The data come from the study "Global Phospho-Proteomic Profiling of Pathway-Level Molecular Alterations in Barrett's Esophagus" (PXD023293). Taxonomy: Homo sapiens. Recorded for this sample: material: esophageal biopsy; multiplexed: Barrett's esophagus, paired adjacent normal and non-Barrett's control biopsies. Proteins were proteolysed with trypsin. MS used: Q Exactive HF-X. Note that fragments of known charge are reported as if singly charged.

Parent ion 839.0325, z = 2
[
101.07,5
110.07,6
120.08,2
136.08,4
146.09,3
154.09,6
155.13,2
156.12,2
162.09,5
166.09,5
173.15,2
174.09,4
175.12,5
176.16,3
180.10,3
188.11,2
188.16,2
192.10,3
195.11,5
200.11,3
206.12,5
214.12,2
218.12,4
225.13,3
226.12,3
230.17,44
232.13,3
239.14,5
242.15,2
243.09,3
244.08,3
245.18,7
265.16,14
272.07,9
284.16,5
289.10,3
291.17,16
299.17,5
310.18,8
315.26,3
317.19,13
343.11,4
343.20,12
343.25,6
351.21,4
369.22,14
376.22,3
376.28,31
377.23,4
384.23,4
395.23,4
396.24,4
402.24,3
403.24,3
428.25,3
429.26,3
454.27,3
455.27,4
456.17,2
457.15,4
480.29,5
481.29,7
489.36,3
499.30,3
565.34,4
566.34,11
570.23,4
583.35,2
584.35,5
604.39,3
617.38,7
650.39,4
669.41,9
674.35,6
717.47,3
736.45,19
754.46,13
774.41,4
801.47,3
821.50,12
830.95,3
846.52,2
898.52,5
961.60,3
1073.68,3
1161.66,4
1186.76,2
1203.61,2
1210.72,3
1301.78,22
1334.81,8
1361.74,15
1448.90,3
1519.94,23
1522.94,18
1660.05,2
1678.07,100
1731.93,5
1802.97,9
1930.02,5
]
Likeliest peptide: [+229.1629]-LMK[+229.1629]EILDK[+229.1629]
Assignment confidence: 0.90
Matched intensity: 18%; Backbone bonds with an ion: 6 of 7; Neutral mass: 1676.050 Da
Interpreted peaks:
mz,ion
230.17,tag ion
376.28,y1
1301.78,b7
1334.81,y7
343.25,b1
315.26,a1
1073.68,b5
604.39,y3
717.47,y4
846.52,y5
1186.76,b6